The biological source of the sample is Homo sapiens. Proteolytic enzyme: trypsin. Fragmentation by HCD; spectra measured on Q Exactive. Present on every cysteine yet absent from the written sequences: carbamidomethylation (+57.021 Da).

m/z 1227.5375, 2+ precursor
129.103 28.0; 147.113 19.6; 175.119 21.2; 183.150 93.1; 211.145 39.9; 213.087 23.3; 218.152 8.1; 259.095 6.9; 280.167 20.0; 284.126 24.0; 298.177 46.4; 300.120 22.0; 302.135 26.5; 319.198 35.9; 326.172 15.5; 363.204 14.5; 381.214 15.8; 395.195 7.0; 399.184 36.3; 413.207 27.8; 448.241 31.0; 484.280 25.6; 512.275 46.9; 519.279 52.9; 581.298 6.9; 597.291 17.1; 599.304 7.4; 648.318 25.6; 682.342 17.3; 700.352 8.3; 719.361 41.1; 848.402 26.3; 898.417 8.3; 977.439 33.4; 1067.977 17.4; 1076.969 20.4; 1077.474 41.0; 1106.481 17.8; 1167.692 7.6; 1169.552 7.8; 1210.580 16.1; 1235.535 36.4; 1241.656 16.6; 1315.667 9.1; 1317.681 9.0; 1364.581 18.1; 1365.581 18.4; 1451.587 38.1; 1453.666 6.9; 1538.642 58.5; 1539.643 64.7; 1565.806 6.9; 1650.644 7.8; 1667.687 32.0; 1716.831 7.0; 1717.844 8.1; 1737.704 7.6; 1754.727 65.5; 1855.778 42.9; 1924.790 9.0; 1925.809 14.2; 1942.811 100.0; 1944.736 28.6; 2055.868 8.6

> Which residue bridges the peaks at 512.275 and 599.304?
The match is serine (S): gap 87.029, residue mass 87.032.

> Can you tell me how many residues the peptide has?
A total of 23 residues.

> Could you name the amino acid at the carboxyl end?
K = lysine.

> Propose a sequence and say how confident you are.
1) VSDPISTSESSEEEEEAEAETAK | 0.99

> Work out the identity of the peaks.
129.103: y1-18 | 147.113: y1 | 183.150: internal-PI-28 | 211.145: internal-PI | 213.087: internal-DP | 218.152: y2 | 259.095: internal-EE | 280.167: internal-PIS-18 | 284.126: b3-18 | 298.177: internal-PIS | 300.120: internal-SDP | 302.135: b3 | 319.198: y3 | 326.172: internal-DPI | 399.184: b4 | 413.207: internal-SDPI | 448.241: y4 | 484.280: a5 | 512.275: b5 | 519.279: y5 | 581.298: b6-18 | 599.304: b6 | 648.318: y6 | 682.342: b7-18 | 700.352: b7 | 719.361: y7 | 848.402: y8 | 898.417: b9-18 | 977.439: y9 | 1067.977: y20-18^2 | 1076.969: y20^2 | 1077.474: y20^2+i | 1106.481: y10 | 1235.535: y11 | 1364.581: y12 | 1365.581: y12+i | 1451.587: y13 | 1538.642: y14 | 1539.643: y14+i | 1650.644: y15-17 | 1667.687: y15 | 1737.704: y16-17 | 1754.727: y16 | 1855.778: y17 | 1924.790: y18-18 | 1925.809: y18-18+i | 1942.811: y18 | 2055.868: y19

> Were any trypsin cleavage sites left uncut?
No missed sites.